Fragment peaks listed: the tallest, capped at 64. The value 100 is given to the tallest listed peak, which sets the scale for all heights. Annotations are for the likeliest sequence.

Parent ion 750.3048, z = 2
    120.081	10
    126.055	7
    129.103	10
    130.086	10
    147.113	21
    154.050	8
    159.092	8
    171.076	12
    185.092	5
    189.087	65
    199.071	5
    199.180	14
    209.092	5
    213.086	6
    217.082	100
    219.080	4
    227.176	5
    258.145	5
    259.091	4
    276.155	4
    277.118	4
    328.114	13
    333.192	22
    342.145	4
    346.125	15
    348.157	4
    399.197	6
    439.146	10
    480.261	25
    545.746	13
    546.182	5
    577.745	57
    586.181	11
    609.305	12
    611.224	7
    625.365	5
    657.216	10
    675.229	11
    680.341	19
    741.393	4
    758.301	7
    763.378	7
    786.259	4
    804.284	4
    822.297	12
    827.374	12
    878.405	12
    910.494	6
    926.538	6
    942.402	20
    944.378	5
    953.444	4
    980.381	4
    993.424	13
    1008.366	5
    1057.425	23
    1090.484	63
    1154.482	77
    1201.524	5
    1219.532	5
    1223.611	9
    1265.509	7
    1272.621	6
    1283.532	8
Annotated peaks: y1 (147.113), y2 (333.192), y3 (480.261), y4 (609.305), y5 (680.341), y6 (827.374), y7 (942.402), y8 (1057.425), y9 (1154.482), y9++ (577.745), y10 (1283.532), b2 (217.082), b3 (346.125), y1-H2O (129.103), y1-NH3 (130.086), y6-CH4SO (763.378), y7-CH4SO (878.405), y9-CH4SO (1090.484), y9-CH4SO++ (545.746), y10-CH4SO (1219.532), y10-H2O (1265.509), b2-H2O (199.071), b3-H2O (328.114), a2 (189.087), int(PD-CO) (185.092), int(PD) (213.086), int(M[Oxidation]A) (219.080), int(EE) (259.091), int(EF) (277.118), int(AEF) (348.157), int(PDDM[Oxidation]AE) (675.229), immonium F (120.081), immonium W (159.092)
Peptide: SEEPDDM[Oxidation]AEFWK, 0.99
Monoisotopic mass: 1498.5922 Da
Precursor error: +1.9 ppm
Intensity explained: 76%
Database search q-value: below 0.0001
Precursor neutral mass: 1498.595 Da
Residues the ladder does not order: S1-E2

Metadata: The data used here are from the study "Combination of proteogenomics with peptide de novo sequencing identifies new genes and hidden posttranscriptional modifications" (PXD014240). In terms of species, the sample is from Sordaria macrospora. Recorded for this sample: strain: R19027 (wild type); genotype: wild type; genome: PRJNA391581; material: mycelium; time: 7 days; medium: BMM liquid medium; method: trypsin digestion, pH 8. Digestion was done with trypsin.